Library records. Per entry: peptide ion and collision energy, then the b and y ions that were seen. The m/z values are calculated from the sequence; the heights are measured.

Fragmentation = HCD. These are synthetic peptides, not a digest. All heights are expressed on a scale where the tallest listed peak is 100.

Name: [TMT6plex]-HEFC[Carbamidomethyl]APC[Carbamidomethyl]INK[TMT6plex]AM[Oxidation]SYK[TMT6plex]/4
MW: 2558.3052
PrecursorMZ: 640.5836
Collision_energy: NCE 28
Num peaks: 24
322.174 14 b3^2
367.229 5 b1
376.276 14 y1
402.189 62 b4^2
437.708 38 b5^2
496.272 14 b2
539.339 5 y2
562.642 95 y10^3
566.249 14 b7^2
572.630 10 b10^3
586.321 10 y11^3
596.309 5 b11^3
601.354 10 y6^2
626.371 33 y3
643.340 19 b3
658.376 43 y7^2
714.918 19 y8^2
773.406 5 y4
794.933 19 y9^2
803.371 14 b4
843.460 100 y10^2
844.444 52 y5
874.408 38 b5
878.978 10 y11^2

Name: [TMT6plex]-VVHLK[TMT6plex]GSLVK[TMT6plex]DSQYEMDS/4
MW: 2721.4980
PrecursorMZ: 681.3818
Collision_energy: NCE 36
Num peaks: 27
106.050 20 y1
221.077 38 y2
283.187 8 b3^2
329.239 15 b1
339.729 1 b4^2
345.908 6 b5^3
352.117 8 y3
364.915 4 b6^3
393.925 9 b7^3
428.307 17 b2
431.620 8 b8^3
464.643 5 b9^3
518.358 8 b5^2
546.868 3 b6^2
565.366 12 b3
583.729 25 b10^3
590.384 6 b7^2
622.071 56 b11^3
646.926 10 b8^2
651.082 34 b12^3
678.450 6 b4
693.768 100 b13^3
696.461 5 b9^2
748.122 40 b14^3
791.137 73 b15^3
834.817 6 b16^3
873.159 7 b17^3

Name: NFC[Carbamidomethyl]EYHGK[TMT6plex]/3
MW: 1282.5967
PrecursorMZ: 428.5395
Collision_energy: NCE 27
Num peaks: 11
262.119 7 b2
285.682 29 y3^2
367.213 27 y4^2
376.276 5 y1
422.149 1 b3
431.735 35 y5^2
433.297 39 y2
511.750 100 y6^2
570.356 12 y3
585.284 25 y7^2
733.419 3 y4

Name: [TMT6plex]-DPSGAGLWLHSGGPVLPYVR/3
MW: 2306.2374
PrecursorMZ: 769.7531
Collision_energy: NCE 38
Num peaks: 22
175.119 28 y1
345.197 39 b1
534.303 24 y4
586.303 6 b4
591.325 19 y11^2
632.338 9 b10^2
647.388 9 y5
657.341 10 b5
675.854 9 b11^2
714.362 49 b6
732.875 12 b13^2
827.446 100 b7
830.936 13 b15^2
843.509 14 y7
887.478 4 b16^2
900.530 14 y8
957.552 57 y9
1013.525 47 b8
1044.584 82 y10
1126.609 28 b9
1181.643 31 y11
1294.727 9 y12

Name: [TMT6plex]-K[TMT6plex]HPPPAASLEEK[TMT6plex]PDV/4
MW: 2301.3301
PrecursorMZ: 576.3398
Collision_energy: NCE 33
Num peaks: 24
118.086 4 y1
233.113 5 y2
294.218 3 b1^2
330.166 64 y3
362.747 16 b2^2
362.899 4 b6^3
386.578 4 b7^3
411.274 8 b3^2
415.589 3 b8^3
459.800 2 b4^2
496.298 2 b10^3
543.845 11 b6^2
573.316 2 y8^2
579.363 23 b7^2
587.428 6 b1
622.879 33 b8^2
658.398 100 b12^3
679.421 9 b9^2
687.424 11 y4
724.487 28 b2
743.943 8 b10^2
808.464 11 b11^2
816.466 12 y5
945.509 5 y6